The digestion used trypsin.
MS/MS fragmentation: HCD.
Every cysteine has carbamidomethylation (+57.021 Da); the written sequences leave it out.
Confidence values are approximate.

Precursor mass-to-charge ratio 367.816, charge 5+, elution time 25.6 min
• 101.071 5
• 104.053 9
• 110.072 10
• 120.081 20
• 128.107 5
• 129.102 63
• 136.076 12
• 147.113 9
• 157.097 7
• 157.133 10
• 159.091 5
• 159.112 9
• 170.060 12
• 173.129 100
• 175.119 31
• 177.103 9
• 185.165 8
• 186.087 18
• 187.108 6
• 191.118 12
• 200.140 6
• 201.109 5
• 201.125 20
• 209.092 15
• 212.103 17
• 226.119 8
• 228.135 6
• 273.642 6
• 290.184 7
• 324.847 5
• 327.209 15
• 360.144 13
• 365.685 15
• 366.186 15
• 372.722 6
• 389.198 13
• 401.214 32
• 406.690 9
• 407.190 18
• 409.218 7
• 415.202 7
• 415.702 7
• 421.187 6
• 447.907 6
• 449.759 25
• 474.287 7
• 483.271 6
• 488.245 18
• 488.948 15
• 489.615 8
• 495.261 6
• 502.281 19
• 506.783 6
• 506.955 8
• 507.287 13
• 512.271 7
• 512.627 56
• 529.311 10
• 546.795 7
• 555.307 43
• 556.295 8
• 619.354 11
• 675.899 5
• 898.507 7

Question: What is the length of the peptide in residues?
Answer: Its length is 17 residues.

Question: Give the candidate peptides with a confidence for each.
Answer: VSLANLKPNPGSKKPER
Posterior probability: 99%

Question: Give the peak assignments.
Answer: 159.112: a2, 175.119: y1, 187.108: b2, 201.109: y3++, 372.722: y6++, 401.214: y3, 449.759: y8++, 488.948: y13+++, 506.783: y9++, 512.627: y14+++, 529.311: y4, 546.795: y10-NH3++, 555.307: y10++, 619.354: y11++, 675.899: y12++, 898.507: y8